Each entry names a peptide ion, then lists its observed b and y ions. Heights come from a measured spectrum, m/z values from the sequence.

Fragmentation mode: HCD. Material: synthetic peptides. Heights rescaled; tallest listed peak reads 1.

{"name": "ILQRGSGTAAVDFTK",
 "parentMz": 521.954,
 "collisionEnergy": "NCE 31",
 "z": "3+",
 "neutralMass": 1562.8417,
 "peaks": [[147.1128, 0.160, "y1"], [227.1754, 0.160, "b2"], [248.1605, 0.220, "y2"], [305.1658, 0.020, "y5²⁺"], [340.6843, 0.020, "y6²⁺"], [376.2029, 0.050, "y7²⁺"], [395.2289, 0.250, "y3"], [407.2325, 0.040, "b8²⁺"], [442.7511, 0.020, "b9²⁺"], [478.2696, 0.020, "b10²⁺"], [510.2558, 0.350, "y4"], [511.3351, 0.020, "b4"], [568.3566, 0.020, "b5"], [605.3148, 0.070, "y12²⁺"], [609.3243, 0.350, "y5"], [655.3886, 0.060, "b6"], [669.3441, 1.000, "y13²⁺"], [680.3614, 0.440, "y6"], [712.4100, 0.130, "b7"], [725.8860, 0.900, "y14²⁺"], [751.3985, 0.230, "y7"], [813.4577, 0.120, "b8"], [852.4462, 0.020, "y8"], [884.4948, 0.100, "b9"], [909.4677, 0.020, "y9"], [955.5320, 0.050, "b10"], [1053.5211, 0.010, "y11"]]}

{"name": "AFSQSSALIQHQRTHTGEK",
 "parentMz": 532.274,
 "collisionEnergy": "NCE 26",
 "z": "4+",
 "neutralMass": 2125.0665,
 "peaks": [[147.1128, 0.060, "y1"], [219.1128, 0.310, "b2"], [306.1448, 0.050, "b3"], [333.1768, 0.030, "y3"], [434.2245, 0.020, "y4"], [478.7491, 0.030, "y8²⁺"], [483.2637, 0.030, "y12³⁺"], [506.9427, 0.040, "y13³⁺"], [535.9534, 0.090, "y14³⁺"], [547.2785, 0.080, "y9²⁺"], [564.9570, 0.290, "b15³⁺"], [607.6503, 0.060, "y16³⁺"], [611.3078, 0.110, "y10²⁺"], [636.6609, 1.000, "y17³⁺"], [667.8499, 0.140, "y11²⁺"], [679.3046, 0.060, "b7"], [685.6837, 0.100, "y18³⁺"], [724.3918, 0.110, "y12²⁺"], [759.9104, 0.140, "y13²⁺"], [803.4265, 0.200, "y14²⁺"], [846.9319, 0.790, "b15²⁺"]]}

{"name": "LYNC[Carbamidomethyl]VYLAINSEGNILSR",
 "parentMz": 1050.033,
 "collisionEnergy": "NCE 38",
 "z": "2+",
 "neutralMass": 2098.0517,
 "peaks": [[175.1190, 0.290, "y1"], [262.1510, 0.190, "y2"], [277.1547, 0.520, "b2"], [375.2350, 0.220, "y3"], [391.1976, 0.250, "b3"], [488.3191, 0.090, "y4"], [551.2283, 0.140, "b4"], [602.3621, 0.060, "y5"], [650.2966, 0.070, "b5"], [659.3835, 0.510, "y6"], [788.4261, 0.130, "y7"], [875.4581, 0.290, "y8"], [989.5010, 0.730, "y9"], [1102.5851, 0.630, "y10"], [1173.6222, 1.000, "y11"], [1286.7063, 0.540, "y12"], [1449.7697, 0.620, "y13"], [1548.8380, 0.090, "y14"]]}

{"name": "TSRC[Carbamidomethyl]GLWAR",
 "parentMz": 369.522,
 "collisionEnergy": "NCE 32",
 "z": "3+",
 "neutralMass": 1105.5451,
 "peaks": [[175.1190, 0.560, "y1"], [189.0870, 0.020, "b2"], [216.6213, 0.010, "y3²⁺"], [246.1561, 0.440, "y2"], [281.6237, 0.020, "b5²⁺"], [345.1881, 0.060, "b3"], [432.2354, 1.000, "y3"], [459.7400, 0.140, "y7²⁺"], [503.2560, 0.740, "y8²⁺"], [505.2188, 0.030, "b4"], [545.3195, 0.080, "y4"], [562.2402, 0.300, "b5"], [602.3409, 0.080, "y5"], [675.3243, 0.080, "b6"], [762.3716, 0.110, "y6"]]}

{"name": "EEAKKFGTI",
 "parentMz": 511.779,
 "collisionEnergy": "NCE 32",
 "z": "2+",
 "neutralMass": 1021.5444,
 "peaks": [[132.1019, 0.360, "y1"], [233.1496, 0.300, "y2"], [259.0925, 0.500, "b2"], [290.1711, 0.040, "y3"], [330.1296, 0.050, "b3"], [347.2183, 0.140, "y6²⁺"], [382.7369, 0.700, "y7²⁺"], [395.7083, 0.050, "b7²⁺"], [446.2322, 1.000, "b8²⁺"], [447.2582, 0.190, "y8²⁺"], [565.3344, 0.730, "y5"], [586.3195, 0.070, "b5"], [693.4294, 0.470, "y6"], [733.3879, 0.070, "b6"], [764.4665, 0.880, "y7"], [790.4094, 0.100, "b7"], [891.4570, 0.210, "b8"], [893.5091, 0.080, "y8"]]}

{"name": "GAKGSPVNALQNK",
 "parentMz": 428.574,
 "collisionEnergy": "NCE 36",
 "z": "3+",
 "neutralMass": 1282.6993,
 "peaks": [[129.0659, 0.030, "b2"], [147.1128, 0.090, "y1"], [195.1108, 0.020, "y3²⁺"], [249.6372, 0.280, "b6²⁺"], [257.1608, 0.030, "b3"], [261.1557, 0.310, "y2"], [299.1714, 0.150, "b7²⁺"], [314.1823, 0.040, "b4"], [344.1928, 0.020, "y6²⁺"], [356.1928, 0.050, "b8²⁺"], [389.2143, 0.140, "y3"], [401.2143, 1.000, "b5"], [498.2671, 0.240, "b6"], [502.2984, 0.190, "y4"], [573.3355, 0.140, "y5"], [597.3355, 0.120, "b7"], [687.3784, 0.180, "y6"], [711.3784, 0.030, "b8"]]}

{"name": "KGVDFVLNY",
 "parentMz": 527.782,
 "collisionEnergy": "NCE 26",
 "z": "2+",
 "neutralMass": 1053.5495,
 "peaks": [[182.0812, 0.490, "y1"], [285.1921, 0.030, "b3"], [296.1241, 0.330, "y2"], [323.6816, 0.040, "b6²⁺"], [380.2236, 0.060, "b7²⁺"], [400.2191, 0.040, "b4"], [409.2082, 0.050, "y3"], [437.2451, 0.020, "b8²⁺"], [508.2766, 0.010, "y4"], [547.2875, 0.150, "b5"], [646.3559, 1.000, "b6"], [759.4399, 0.700, "b7"], [869.4404, 0.020, "y7"], [873.4828, 0.440, "b8"]]}

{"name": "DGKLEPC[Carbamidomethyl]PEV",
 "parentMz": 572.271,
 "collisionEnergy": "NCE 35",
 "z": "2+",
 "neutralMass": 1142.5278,
 "peaks": [[118.0863, 0.160, "y1"], [173.0557, 0.020, "b2"], [247.1288, 0.070, "y2"], [301.1506, 0.150, "b3"], [320.6687, 0.040, "b6²⁺"], [344.1816, 1.000, "y3"], [400.6840, 0.050, "b7²⁺"], [414.2347, 0.260, "b4"], [504.2122, 0.080, "y4"], [543.2773, 0.720, "b5"], [601.2650, 0.100, "y5"], [640.3301, 0.100, "b6"], [800.3607, 0.510, "b7"], [1026.4561, 0.040, "b9"]]}

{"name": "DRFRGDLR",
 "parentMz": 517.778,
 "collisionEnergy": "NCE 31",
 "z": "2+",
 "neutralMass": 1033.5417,
 "peaks": [[175.1190, 0.140, "y1"], [272.1353, 0.020, "b2"], [288.2030, 1.000, "y2"], [316.6668, 0.020, "b5²⁺"], [374.1803, 0.030, "b6²⁺"], [403.2299, 0.020, "y3"], [430.7223, 0.050, "b7²⁺"], [460.2647, 0.430, "y7²⁺"], [575.3049, 0.070, "b4"], [632.3263, 0.040, "b5"], [747.3533, 0.240, "b6"], [763.4210, 0.030, "y6"], [860.4373, 0.040, "b7"]]}

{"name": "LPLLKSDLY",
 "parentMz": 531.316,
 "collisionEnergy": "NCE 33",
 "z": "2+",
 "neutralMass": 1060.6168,
 "peaks": [[182.0812, 0.330, "y1"], [211.1441, 0.300, "b2"], [295.1652, 0.060, "y2"], [324.2282, 0.130, "b3"], [384.2367, 0.140, "b7²⁺"], [437.3122, 0.030, "b4"], [440.7787, 0.010, "b8²⁺"], [474.7737, 1.000, "y8²⁺"], [565.4072, 0.020, "b5"], [625.3192, 0.160, "y5"], [652.4392, 0.010, "b6"], [738.4033, 0.330, "y6"], [767.4662, 0.220, "b7"], [851.4873, 0.270, "y7"], [880.5502, 0.050, "b8"], [948.5400, 0.150, "y8"]]}

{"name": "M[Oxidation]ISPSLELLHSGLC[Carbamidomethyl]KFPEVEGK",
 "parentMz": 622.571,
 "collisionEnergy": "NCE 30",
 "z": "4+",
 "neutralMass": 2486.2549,
 "peaks": [[147.1128, 0.130, "y1"], [204.1343, 0.320, "y2"], [261.1267, 0.630, "b2"], [329.6740, 0.200, "y6²⁺"], [333.1768, 0.090, "y3"], [348.1588, 0.400, "b3"], [403.2082, 0.150, "y7²⁺"], [432.2453, 0.100, "y4"], [467.2556, 0.030, "y8²⁺"], [496.5819, 0.110, "y13³⁺"], [534.2766, 0.060, "y14³⁺"], [547.2710, 0.080, "y9²⁺"], [561.2878, 0.060, "y5"], [569.3022, 0.020, "b10²⁺"], [571.9713, 0.080, "y15³⁺"], [603.8130, 0.020, "y10²⁺"], [610.6478, 0.020, "b16³⁺"], [614.9855, 0.050, "y16³⁺"], [632.3237, 0.100, "y11²⁺"], [641.3290, 0.050, "b12²⁺"], [652.6802, 0.060, "y17³⁺"], [658.3406, 1.000, "y6"], [675.8397, 0.200, "y12²⁺"], [681.6909, 0.100, "y18³⁺"], [697.8710, 0.020, "b13²⁺"], [714.0417, 0.970, "y19³⁺"], [743.0524, 0.840, "y20³⁺"], [744.3692, 0.380, "y13²⁺"], [774.3702, 0.090, "b7"], [800.9113, 0.180, "y14²⁺"], [805.4091, 0.260, "y7"], [841.9338, 0.020, "b15²⁺"], [857.4532, 0.210, "y15²⁺"], [887.4543, 0.080, "b8"], [915.4681, 0.030, "b16²⁺"], [921.9745, 0.230, "y16²⁺"], [933.5040, 0.050, "y8"], [978.5166, 0.160, "y17²⁺"], [1022.0326, 0.250, "y18²⁺"], [1070.5590, 0.040, "y19²⁺"], [1093.5347, 0.050, "y9"], [1263.6401, 0.030, "y11"], [1350.6722, 0.030, "y12"]]}

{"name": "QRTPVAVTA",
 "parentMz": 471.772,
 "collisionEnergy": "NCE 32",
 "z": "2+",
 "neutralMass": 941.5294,
 "peaks": [[191.1026, 0.530, "y2"], [242.1373, 0.020, "b4²⁺"], [285.1670, 0.030, "b2"], [290.1711, 0.020, "y3"], [291.6715, 0.060, "b5²⁺"], [327.1901, 0.110, "b6²⁺"], [376.7243, 0.020, "b7²⁺"], [386.2146, 0.030, "b3"], [427.2481, 0.050, "b8²⁺"], [582.3358, 0.230, "b5"], [653.3729, 1.000, "b6"], [752.4413, 0.630, "b7"]]}